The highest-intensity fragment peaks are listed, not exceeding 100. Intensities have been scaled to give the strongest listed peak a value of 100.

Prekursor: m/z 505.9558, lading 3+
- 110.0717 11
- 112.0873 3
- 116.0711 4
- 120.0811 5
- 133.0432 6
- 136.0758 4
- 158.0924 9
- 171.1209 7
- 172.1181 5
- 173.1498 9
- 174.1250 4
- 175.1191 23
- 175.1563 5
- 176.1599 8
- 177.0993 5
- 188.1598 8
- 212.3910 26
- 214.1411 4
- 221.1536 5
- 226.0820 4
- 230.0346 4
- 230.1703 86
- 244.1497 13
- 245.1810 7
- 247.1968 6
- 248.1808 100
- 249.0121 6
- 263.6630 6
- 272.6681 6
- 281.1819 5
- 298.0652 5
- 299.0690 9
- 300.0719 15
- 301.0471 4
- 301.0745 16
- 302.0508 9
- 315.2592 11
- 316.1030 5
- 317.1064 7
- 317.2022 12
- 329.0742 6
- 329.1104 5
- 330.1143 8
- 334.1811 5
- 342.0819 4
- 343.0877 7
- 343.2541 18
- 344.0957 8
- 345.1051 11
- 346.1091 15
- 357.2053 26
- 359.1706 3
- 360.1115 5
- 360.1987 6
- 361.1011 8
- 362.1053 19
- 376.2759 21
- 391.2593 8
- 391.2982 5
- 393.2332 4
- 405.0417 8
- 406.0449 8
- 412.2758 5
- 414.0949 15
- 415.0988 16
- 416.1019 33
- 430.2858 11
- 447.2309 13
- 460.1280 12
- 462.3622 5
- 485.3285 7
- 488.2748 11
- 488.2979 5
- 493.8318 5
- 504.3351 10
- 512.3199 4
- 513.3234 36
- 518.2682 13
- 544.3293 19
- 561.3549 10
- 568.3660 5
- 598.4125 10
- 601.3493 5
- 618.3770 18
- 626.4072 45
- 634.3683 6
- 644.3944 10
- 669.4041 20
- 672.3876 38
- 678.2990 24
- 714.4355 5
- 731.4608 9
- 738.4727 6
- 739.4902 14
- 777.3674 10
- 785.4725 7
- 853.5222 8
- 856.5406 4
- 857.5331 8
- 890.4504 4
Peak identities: 175.1191 = y1; 360.1987 = y4; 447.2309 = y5; 518.2682 = y6; 678.2990 = y7; 777.3674 = y8; 890.4504 = y9; 317.2022 = b1; 513.3234 = b3; 626.4072 = b4; 739.4902 = b5; 158.0924 = y1-NH3; 485.3285 = a3; 598.4125 = a4; 112.0873 = Imm-R-NH3; 133.0432 = Imm-C(cam); 230.1703 = intact tag
Potential peptides:
1. (tmt)-SPVIIVC(cam)ASGGAR: confident, 99%
Molecular formula: C62[13C]4H115N18[15N]O19S
Theoretical neutral mass: 1514.8442 Da
Precursor mass error: +0.9 ppm
Share of listed intensity explained: 27%
Bonds covered: 9 of 12
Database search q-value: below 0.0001
From protein: Acetyl-coenzyme A carboxylase carboxyl transferase subunit beta (accD, Q54776)
Location: 160-172
Protein's organism: Synechococcus elongatus
Stretches of unproven order: P2-V3, G10-A12

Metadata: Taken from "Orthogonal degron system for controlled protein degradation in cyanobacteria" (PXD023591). Source species: Synechococcus elongatus PCC 7942 = FACHB-805. Sample conditions: strain: PCC 7942; method: TMT labelling, nanoLC-MS/MS Q Exactive HF-X, HCD DDA; mixed conditions: uninduced, 2 h induced, 4 h induced degron system (3 replicates each). The protein sample was treated with trypsin for digestion.